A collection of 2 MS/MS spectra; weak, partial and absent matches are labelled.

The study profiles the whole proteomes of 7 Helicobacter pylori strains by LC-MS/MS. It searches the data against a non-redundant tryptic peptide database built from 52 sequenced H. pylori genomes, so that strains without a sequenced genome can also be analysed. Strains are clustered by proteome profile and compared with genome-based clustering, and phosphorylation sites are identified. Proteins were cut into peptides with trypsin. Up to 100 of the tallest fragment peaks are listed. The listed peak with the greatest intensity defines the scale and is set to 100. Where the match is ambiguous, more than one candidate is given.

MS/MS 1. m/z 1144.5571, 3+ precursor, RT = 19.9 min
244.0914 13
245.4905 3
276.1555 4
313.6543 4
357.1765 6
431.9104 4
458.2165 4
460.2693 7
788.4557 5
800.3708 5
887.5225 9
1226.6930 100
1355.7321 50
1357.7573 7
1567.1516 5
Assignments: 276.1555 [y2 +EK], 460.2693 [y4 +AI], 788.4557 [y7 +ISQ], 887.5225 [y8 +V], 1226.6930 [y11 +PLE], 1355.7321 [y12 +E], 244.0914 [b2 +N[Deamidated]Q], 357.1765 [b3 +L], 458.2165 [b4 +T]
Suggested sequence: N[Deamidated]QLTSVGDEGGFAPNFNNNVEPLEVISQAIEK [medium, 80%] or NQ[Deamidated]LTSVGDEGGFAPNFNNNVEPLEVISQAIEK [very low, 5%]
The doubt is over which residue is modified.

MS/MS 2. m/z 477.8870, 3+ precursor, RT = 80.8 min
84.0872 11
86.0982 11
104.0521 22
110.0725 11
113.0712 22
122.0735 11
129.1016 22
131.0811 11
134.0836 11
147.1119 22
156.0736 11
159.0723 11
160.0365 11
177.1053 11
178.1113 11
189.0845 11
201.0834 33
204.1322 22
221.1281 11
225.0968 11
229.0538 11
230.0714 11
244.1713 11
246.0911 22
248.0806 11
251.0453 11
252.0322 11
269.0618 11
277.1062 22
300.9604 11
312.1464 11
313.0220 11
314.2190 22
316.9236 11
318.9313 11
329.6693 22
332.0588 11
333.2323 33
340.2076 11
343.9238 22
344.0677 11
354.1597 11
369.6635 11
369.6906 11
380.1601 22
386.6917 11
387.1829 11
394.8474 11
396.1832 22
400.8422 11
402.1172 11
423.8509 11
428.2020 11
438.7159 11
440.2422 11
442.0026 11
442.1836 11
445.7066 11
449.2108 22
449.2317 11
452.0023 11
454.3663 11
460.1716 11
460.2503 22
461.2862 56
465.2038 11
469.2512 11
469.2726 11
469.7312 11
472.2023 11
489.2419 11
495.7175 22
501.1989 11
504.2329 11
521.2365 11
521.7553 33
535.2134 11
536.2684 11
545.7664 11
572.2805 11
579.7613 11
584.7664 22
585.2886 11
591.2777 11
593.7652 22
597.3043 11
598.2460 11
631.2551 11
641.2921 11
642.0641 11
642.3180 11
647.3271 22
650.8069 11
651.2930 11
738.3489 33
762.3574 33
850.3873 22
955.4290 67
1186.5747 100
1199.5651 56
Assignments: 147.1119 [y1 +K], 204.1322 [y2 +G], 504.2329 [y6], 641.2921 [y7 +H], 738.3489 [y8 +P], 369.6906 [y8++], 495.7175 [y10++ +DH], 1186.5747 [y12 +PV], 593.7652 [y12++], 650.8069 [y13++ +N], 246.0911 [b2 +MN], 396.1832 [b7++], 129.1016 [y1-H2O], 312.1464 [y7-H2O++], 536.2684 [y11-H2O++], 584.7664 [y12-H2O++], 585.2886 [y12-NH3++], 229.0538 [b2-NH3], 387.1829 [b7-H2O++], 472.2023 [p-NH3+++], 449.2108 [int(PVDH)], 104.0521 [imm M], 110.0725 [imm H]
Suggested sequence: MNPVDHPHGGGEGK [high, 99%]